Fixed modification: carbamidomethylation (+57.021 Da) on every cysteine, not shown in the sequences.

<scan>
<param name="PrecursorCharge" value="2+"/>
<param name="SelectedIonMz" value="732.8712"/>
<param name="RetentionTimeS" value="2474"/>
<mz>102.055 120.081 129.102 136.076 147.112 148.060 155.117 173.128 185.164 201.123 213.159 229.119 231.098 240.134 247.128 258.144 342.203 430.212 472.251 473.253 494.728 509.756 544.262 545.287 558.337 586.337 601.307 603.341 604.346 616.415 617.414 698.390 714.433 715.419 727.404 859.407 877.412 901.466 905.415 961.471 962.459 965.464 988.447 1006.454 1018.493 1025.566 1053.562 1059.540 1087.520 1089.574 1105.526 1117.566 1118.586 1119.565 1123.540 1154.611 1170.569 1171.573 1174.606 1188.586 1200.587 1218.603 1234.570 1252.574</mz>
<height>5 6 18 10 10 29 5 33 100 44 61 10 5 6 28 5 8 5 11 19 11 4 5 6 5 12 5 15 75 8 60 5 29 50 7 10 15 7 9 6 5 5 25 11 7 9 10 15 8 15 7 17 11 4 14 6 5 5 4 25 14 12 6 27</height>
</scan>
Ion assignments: 148.060 [y1 +E], 247.128 [y2 +V], 965.464 [y9], 1123.540 [y11 +GT], 1252.574 [y12 +E], 213.159 [b2 +IV], 342.203 [b3 +E], 727.404 [b7], 961.471 [b9 +SM[Oxidation]], 1018.493 [b10 +G], 509.756 [b10++], 1117.566 [b11 +V], 1218.603 [b12 +T], 229.119 [y2-H2O], 877.412 [y8-NH3], 901.466 [y9-CH4SO], 1059.540 [y11-CH4SO], 1105.526 [y11-H2O], 1188.586 [y12-CH4SO], 1234.570 [y12-H2O], 1053.562 [b11-CH4SO], 1154.611 [b12-CH4SO], 1200.587 [b12-H2O], 601.307 [b12-NH3++], 185.164 [a2], 1089.574 [a11], 240.134 [int GVT-H2O], 258.144 [int GVT], 102.055 [E immonium]
Putative peptide: IVEGTARSM[Oxidation]GVTVE
Confidence: 99%
Other contenders: none found
PTMs: oxidation on M9
Molecular formula: C60H105N17O23S
Calculated mass: 1463.7290 Da
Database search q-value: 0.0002
Observed mass: 1463.728 Da
Order not shown by the fragments: I1-V2, G4-T5, A6-R7, S8-M9

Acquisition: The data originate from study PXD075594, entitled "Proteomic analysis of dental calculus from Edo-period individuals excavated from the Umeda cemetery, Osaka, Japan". The sample: organism: Homo sapiens; material: dental calculus (archaeological). The enzyme used for digestion was trypsin. Acquired on Q Exactive Plus with HCD.